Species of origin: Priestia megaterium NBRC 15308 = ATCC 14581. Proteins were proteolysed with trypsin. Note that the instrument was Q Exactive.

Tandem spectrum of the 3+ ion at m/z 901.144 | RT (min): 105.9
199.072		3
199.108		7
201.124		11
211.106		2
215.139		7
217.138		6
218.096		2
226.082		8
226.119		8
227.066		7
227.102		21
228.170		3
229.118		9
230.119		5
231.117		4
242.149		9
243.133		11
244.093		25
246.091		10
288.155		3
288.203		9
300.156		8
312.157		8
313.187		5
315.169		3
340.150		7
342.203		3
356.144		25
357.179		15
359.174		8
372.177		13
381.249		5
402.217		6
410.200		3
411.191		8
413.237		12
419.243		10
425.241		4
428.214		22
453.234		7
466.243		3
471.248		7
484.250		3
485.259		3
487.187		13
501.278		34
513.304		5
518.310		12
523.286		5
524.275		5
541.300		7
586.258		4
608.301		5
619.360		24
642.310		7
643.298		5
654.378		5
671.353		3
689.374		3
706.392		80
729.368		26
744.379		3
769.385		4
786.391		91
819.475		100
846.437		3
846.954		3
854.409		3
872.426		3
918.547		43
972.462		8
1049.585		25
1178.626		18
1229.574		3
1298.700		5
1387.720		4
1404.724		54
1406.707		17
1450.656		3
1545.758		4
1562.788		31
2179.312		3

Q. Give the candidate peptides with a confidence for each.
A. ALQDILEEVKGTPEEMVISTVMLR - confident, 99%

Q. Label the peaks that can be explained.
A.
| m/z | ion |
|---|---|
| 199.108 | int TP |
| 201.124 | int IS |
| 215.139 | int LE-CO |
| 227.102 | int PE |
| 228.170 | int VK |
| 229.118 | int DI |
| 231.117 | int MV |
| 242.149 | int LQ |
| 243.133 | int LE |
| 244.093 | int QD |
| 288.155 | int STV |
| 288.203 | y2 |
| 313.187 | b3 |
| 342.203 | int DIL |
| 356.144 | int PEE |
| 357.179 | int LQD |
| 372.177 | int LEE |
| 402.217 | y3-NH3 |
| 410.200 | b4-H2O |
| 411.191 | b4-NH3 |
| 419.243 | y3 |
| 428.214 | b4 |
| 471.248 | int DILE |
| 485.259 | int ILEE |
| 487.187 | int PEEM |
| 513.304 | a5 |
| 518.310 | y4 |
| 523.286 | b5-H2O |
| 524.275 | b5-NH3 |
| 541.300 | b5 |
| 586.258 | int PEEMV |
| 619.360 | y5 |
| 654.378 | b6 |
| 706.392 | y6 |
| 744.379 | y13-H2O++ |
| 819.475 | y7 |
| 918.547 | y8 |
| 1049.585 | y9 |
| 1178.626 | y10 |
| 1404.724 | y12 |
| 1545.758 | y14-NH3 |
| 1562.788 | y14 |